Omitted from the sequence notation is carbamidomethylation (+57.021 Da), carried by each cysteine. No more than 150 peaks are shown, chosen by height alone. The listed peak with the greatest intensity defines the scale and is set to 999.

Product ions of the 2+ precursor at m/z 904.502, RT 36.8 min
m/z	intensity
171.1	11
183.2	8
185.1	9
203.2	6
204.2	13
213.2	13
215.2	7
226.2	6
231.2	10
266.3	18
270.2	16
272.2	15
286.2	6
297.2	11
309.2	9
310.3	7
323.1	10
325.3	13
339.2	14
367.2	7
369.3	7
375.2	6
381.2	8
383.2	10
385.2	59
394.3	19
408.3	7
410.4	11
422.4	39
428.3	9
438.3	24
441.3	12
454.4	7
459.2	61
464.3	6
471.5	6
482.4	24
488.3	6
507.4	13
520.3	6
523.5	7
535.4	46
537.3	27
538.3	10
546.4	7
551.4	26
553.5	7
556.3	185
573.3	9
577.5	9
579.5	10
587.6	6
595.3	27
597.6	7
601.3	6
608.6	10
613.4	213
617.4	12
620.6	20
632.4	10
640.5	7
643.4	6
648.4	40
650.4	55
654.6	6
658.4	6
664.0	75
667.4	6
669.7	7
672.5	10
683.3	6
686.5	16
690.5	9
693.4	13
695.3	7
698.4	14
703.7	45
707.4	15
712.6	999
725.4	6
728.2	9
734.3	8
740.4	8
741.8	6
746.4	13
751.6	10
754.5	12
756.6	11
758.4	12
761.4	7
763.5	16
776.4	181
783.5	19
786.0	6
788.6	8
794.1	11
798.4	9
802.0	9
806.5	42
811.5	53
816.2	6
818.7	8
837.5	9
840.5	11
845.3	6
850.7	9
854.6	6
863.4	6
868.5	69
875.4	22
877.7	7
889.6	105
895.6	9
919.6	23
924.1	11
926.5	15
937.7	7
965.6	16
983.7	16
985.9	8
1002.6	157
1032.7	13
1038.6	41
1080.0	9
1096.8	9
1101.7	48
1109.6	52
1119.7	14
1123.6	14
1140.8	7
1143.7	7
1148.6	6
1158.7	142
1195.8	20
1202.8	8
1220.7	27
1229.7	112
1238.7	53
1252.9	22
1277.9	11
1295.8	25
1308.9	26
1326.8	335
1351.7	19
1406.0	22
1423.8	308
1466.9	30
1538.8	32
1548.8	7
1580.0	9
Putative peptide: LGVDPPAGVLLYGPPGTGK
Confidence: firm
Modified residues: none; Chemical formula: C84H134N20O24; Calculated mass: 1806.9880 Da; Explained intensity: 66%; Bonds covered: 12 of 18; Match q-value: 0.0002
Peak annotations:
385.2,b4
459.2,y5
482.4,b5
556.3,y6
595.3,y7-H2O
613.4,y7
650.4,b7
664.0,y14^2
712.6,y15^2
776.4,y8
806.5,b9
889.6,y9
919.6,b10
1002.6,y10
1101.7,y11
1158.7,y12
1229.7,y13
1252.9,b13
1308.9,y14-H2O
1326.8,y14
1406.0,y15-H2O
1423.8,y15
1538.8,y16

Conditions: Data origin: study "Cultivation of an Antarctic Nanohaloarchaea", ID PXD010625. Digestion was done with trypsin. Source instrument: Orbitrap Fusion Lumos. Low-resolution MS/MS; allow 0.5 m/z on fragment masses.